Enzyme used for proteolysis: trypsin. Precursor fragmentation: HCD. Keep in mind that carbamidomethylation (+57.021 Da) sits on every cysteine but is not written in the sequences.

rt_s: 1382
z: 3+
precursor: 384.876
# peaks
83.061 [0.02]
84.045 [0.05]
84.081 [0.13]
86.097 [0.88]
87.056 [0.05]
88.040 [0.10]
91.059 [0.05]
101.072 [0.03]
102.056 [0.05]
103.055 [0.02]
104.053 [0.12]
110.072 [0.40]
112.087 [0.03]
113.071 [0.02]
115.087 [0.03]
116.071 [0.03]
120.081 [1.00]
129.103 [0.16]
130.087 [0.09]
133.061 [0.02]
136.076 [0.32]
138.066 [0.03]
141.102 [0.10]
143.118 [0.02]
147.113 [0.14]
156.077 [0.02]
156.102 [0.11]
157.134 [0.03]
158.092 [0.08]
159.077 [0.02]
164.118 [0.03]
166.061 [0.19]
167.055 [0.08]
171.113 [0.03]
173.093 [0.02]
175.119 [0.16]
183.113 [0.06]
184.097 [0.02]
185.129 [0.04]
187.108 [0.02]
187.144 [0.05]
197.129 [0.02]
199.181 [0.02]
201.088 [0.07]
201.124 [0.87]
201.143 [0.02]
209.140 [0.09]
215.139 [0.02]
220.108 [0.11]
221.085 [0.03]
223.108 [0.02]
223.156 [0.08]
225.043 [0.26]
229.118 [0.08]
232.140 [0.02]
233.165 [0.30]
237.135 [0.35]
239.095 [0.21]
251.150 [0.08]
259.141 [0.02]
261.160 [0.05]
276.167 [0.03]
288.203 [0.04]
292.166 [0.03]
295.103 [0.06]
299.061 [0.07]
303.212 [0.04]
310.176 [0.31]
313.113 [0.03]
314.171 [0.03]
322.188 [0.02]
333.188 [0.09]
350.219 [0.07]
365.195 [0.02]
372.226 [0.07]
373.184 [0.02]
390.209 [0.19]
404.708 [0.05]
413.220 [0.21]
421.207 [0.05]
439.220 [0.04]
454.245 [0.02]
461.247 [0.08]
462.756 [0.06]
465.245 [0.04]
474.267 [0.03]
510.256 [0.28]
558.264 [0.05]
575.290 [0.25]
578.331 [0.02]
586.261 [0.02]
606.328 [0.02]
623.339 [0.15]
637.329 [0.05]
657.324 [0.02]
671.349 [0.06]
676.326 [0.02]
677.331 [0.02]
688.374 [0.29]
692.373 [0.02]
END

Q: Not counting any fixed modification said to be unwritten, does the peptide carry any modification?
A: Modifications to report: none.

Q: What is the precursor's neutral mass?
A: 1151.606 Da, from (m/z − 1.00728) × 3.

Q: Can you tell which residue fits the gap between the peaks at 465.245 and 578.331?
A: Spacing 113.086 -> leucine or isoleucine (L/I), residue mass 113.084.

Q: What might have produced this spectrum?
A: DIVHINAGGTR (confident)

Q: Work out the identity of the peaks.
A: 175.12 -> y1, 276.17 -> y2, 333.19 -> y3, 390.21 -> y4, 461.25 -> y5, 575.29 -> y6, 688.37 -> y7, 413.22 -> y8^2+, 462.76 -> y9^2+, 229.12 -> b2, 465.25 -> b4, 578.33 -> b5, 692.37 -> b6, 158.09 -> y1-NH3, 259.14 -> y2-NH3, 373.18 -> y4-NH3, 558.26 -> y6-NH3, 671.35 -> y7-NH3, 404.71 -> y8-NH3^2+, 454.25 -> y9-NH3^2+, 310.18 -> b3-H2O, 88.04 -> a1, 201.12 -> a2, 159.08 -> internal GT, 209.14 -> internal VH-CO, 223.16 -> internal HI-CO, 237.14 -> internal VH, 251.15 -> internal HI, 350.22 -> internal IVH, 365.20 -> internal HIN, 86.10 -> imm L/I, 87.06 -> imm N, 110.07 -> imm H, 112.09 -> imm R-NH3

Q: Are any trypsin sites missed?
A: None were missed.

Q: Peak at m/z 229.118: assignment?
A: The peak at m/z 229.118 is the ion b2, which here means the first 2 residues (DI), charge 1+.

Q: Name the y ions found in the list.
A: y1, y2, y3, y4, y5, y6, y7, y8 and y9.